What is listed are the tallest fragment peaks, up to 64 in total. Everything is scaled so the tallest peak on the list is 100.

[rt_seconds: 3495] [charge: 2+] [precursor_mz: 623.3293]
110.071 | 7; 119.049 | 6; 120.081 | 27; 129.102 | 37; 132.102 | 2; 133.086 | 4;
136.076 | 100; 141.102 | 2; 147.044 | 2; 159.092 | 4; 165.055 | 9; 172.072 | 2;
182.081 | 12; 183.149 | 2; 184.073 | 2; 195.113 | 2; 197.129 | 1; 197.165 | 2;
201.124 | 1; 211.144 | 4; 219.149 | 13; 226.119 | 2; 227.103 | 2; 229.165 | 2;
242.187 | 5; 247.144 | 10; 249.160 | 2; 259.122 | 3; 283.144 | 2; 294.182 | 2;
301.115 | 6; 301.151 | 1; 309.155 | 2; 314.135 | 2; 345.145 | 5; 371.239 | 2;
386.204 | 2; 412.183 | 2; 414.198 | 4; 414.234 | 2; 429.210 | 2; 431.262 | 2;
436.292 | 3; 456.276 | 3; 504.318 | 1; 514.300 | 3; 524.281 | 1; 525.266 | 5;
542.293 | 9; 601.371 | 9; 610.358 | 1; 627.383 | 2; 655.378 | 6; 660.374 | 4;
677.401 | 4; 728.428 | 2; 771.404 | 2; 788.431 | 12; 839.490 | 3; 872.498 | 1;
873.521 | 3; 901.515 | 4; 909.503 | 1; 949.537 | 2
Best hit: FVLKGDQLYY, probability 0.99
Modifications: none
Calculated monoisotopic mass: 1244.6441 Da
Cleavages seen: 5 of 9
Protein: Rho GTPase-activating protein 24 (ARHGAP24, Q8N264)
Residues: 41-50
Taxon: Homo sapiens
Ions assigned: 182.08 y1 | 345.15 y2 | 247.14 b2 | 660.37 b6 | 788.43 b7 | 901.52 b8 | 771.40 b7-NH3 | 386.20 b7-NH3^2+ | 524.28 b9-NH3^2+ | 219.15 a2 | 873.52 a8 | 242.19 int LK | 301.12 int GDQ | 301.15 int KGD | 414.20 int GDQL | 414.23 int LKGD | 429.21 int KGDQ | 120.08 F immonium | 136.08 Y immonium

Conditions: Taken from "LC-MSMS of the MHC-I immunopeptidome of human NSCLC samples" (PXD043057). Biological source: Homo sapiens. Proteogenomic study of the MHC class I immunopeptidome of primary non-small cell lung cancer tumors, using sample-specific RNA-seq databases to identify MHC I-associated peptides and classify them as mutated or unmutated tumor antigens. All runs are tumor samples from individual patients, some injected twice, with no treatment or control groups. Recorded for this sample: material: lung tumor tissue; clinical group: non-small cell lung carcinoma; extract: MHC class I immunoprecipitation (W6/32), eluted peptides. These are peptides measured without any protease digest. The mass spectrometer was orbitrap.